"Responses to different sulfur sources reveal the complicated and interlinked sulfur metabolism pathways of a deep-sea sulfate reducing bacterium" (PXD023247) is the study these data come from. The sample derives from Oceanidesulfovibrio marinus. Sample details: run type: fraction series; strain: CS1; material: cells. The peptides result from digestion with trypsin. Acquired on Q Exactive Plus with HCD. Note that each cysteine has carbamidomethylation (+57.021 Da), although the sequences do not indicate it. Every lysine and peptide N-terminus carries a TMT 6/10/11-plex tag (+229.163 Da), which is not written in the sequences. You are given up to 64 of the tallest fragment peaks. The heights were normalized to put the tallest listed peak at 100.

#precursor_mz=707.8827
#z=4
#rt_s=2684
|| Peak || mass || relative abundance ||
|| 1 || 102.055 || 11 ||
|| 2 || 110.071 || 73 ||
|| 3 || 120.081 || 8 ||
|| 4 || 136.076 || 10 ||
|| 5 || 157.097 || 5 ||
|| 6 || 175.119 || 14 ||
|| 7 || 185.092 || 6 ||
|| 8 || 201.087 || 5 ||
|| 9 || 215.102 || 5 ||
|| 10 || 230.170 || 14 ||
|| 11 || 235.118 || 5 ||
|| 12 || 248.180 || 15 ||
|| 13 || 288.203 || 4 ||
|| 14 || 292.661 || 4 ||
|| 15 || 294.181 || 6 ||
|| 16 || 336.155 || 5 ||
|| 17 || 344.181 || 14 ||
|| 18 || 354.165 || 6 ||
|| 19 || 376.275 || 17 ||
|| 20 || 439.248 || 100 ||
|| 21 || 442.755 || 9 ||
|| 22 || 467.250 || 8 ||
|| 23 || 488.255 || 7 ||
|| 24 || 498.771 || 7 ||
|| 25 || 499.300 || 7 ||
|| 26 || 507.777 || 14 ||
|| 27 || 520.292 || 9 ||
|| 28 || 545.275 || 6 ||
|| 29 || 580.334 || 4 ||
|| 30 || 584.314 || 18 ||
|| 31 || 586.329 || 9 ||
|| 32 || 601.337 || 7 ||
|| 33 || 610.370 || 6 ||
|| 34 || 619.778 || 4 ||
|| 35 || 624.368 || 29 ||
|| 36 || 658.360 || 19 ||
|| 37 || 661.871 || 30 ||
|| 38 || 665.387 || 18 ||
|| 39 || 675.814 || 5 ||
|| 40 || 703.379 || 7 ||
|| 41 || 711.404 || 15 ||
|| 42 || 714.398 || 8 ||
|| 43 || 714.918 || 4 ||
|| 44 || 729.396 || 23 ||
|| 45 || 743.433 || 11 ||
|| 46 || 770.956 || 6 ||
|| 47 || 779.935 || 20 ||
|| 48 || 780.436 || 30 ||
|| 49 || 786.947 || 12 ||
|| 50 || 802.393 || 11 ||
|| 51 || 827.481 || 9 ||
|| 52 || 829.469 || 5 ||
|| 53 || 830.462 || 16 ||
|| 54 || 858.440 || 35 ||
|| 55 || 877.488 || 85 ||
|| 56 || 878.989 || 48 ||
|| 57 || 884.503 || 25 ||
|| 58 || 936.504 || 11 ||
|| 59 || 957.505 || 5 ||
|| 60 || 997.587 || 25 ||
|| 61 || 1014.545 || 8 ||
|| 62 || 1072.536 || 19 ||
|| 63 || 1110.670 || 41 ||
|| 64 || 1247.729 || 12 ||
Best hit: EELGAEVDPSSGVGIKPICAWR (confidence 99%)
Mods: only the fixed ones; Elemental formula: C119[13C]8H204N30[15N]2O38S; Intensity explained: 28%; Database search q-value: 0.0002; Observed mass: 2827.502 Da; Residues whose order the peaks leave open: E1-E2, G14-I15, K16-W21
Assigned peaks:
- 102.055: imm E
- 175.119: y1
- 230.170: cleaved tag
- 488.255: b2
- 580.334: y7^2+
- 586.329: y14^3+
- 601.337: b3
- 658.360: b4
- 665.387: y9^2+
- 703.379: p-18^4+
- 714.918: y10^2+
- 729.396: b5
- 743.433: y11^2+
- 786.947: y12^2+
- 830.462: y13^2+
- 858.440: b6
- 878.989: y14^2+
- 936.504: y15^2+
- 957.505: b7
- 1072.536: b8
Further peaks fit a co-eluting peptide: QNELIGILHPPVPGTPGR/3 at m/z 708.74, with y6 584.314, b4 714.398, y8 780.436, b5 827.481, y9 877.488, b6 884.503, b7 997.587, y10 1014.545, b8 1110.670, b9 1247.729